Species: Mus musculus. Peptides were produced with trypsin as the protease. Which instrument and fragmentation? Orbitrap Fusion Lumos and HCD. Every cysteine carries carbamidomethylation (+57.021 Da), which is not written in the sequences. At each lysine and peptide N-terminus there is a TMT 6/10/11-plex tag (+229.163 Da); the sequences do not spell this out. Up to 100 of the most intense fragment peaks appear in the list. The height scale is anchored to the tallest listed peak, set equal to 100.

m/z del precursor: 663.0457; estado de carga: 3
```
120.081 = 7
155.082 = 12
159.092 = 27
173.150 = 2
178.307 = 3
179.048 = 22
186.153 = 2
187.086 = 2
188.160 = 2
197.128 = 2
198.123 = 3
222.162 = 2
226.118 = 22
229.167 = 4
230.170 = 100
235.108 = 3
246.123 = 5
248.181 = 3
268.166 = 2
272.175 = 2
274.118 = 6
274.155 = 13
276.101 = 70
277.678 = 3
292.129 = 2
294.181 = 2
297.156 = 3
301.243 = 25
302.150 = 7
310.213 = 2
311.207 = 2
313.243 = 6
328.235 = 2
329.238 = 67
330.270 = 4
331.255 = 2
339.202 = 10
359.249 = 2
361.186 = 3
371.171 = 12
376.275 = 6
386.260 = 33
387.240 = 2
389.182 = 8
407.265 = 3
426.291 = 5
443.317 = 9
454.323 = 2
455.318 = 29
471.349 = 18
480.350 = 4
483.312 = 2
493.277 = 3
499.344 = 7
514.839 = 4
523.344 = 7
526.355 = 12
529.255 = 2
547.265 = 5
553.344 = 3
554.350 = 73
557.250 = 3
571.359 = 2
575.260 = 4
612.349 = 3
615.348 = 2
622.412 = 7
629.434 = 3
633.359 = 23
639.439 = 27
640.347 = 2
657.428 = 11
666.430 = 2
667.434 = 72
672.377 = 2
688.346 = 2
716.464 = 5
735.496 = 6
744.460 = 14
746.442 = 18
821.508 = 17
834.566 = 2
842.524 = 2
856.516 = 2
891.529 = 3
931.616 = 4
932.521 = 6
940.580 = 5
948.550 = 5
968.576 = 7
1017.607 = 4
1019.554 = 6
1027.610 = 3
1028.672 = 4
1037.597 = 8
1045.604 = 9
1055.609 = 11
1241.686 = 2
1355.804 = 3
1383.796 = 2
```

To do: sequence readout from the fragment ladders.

Charge 3+ and m/z 663.0457 put the neutral mass of the precursor at 1986.115 Da.

Stepping through the y ions from the C-terminus, beginning from water plus a proton (19.018):
y1 179.048: +160.030 = C(+57.02)
y2 276.101: +97.053 = P
y3 633.359: +357.258 = K(+229.16)
y4 746.442: +113.083 = L/I
y5 932.521: +186.079 = W
y6 1019.554: +87.033 = S
From the last y ion up to MH+: 967.57 = a gap, left open

b ions in order from the N-terminus, measured from a proton (1.007):
b1 329.238: +328.231 = V with the terminal +229.16
b2 426.291: +97.053 = P
b3 554.350: +128.059 = Q
b4 667.434: +113.084 = L/I
b6 821.508: +154.074 = possibly G + P
b7 968.576: +147.068 = F
b8 1055.609: +87.033 = S
b9 1241.686: +186.077 = W

What the steps support is VPQL[gap 154.074]FSWLKPC; they leave the rest open. Mass does not tell L from I, so L stands for either.

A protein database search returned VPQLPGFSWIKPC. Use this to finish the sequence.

The gap of 154.074 is PG, calculated 154.074.
Peptide mass: 1986.117 Da (calculated).

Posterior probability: 0.99
Marked peaks: 230.170 = intact tag | 554.350 = b3 | 667.434 = b4 | 276.101 = y2 | 329.238 = b1 | 455.318 = internal KP | 639.439 = a4 | 159.092 = immonium W | 301.243 = a1 | 633.359 = y3 | 226.118 = internal PQ | 179.048 = y1 | 471.349 = internal IK | 746.442 = y4 | 821.508 = b6 | 744.460 = internal SWIK | 155.082 = internal PG | 526.355 = a3 | 1055.609 = b8 | 657.428 = internal WIK | 339.202 = internal PQL | 1037.597 = b8-H2O | 389.182 = internal PGFS | 120.081 = immonium F | 302.150 = internal PGF | 968.576 = b7 | 1019.554 = y6 | 274.118 = internal SW | 932.521 = y5 | 246.123 = internal SW-CO | 426.291 = b2 | 940.580 = a7 | 575.260 = internal PGFSW | 493.277 = internal PQLPG | 198.123 = internal PQ-CO | 1027.610 = a8 | 235.108 = internal FS | 615.348 = y3-H2O | 1241.686 = b9 | 688.346 = internal PGFSWI | 292.129 = internal GFS | 856.516 = b11(2+) | 640.347 = internal PQLPGF | 268.166 = internal LPG